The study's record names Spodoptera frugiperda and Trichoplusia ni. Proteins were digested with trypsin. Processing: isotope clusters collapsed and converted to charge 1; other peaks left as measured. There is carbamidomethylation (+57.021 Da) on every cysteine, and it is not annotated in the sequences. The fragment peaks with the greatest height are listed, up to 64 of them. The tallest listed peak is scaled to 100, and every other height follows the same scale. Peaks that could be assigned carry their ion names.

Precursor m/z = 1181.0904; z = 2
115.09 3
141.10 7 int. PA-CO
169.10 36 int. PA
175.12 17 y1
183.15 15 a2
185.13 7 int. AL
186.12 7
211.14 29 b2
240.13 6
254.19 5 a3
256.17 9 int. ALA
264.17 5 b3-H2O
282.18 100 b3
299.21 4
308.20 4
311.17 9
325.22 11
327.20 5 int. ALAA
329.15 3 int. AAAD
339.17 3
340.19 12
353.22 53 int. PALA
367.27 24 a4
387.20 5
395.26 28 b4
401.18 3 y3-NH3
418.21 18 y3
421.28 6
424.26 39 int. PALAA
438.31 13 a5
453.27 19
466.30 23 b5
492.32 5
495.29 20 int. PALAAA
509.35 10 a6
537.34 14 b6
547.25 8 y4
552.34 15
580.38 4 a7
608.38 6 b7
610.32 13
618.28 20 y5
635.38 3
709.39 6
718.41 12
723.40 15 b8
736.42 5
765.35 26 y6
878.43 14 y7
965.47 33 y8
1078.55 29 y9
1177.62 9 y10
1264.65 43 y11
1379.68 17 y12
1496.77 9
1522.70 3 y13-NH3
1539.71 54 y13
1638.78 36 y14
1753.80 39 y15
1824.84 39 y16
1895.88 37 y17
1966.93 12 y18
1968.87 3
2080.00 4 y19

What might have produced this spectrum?
LPALAAADVCDSVLSLFAENER
Confidence: confident
Alternatives: nothing close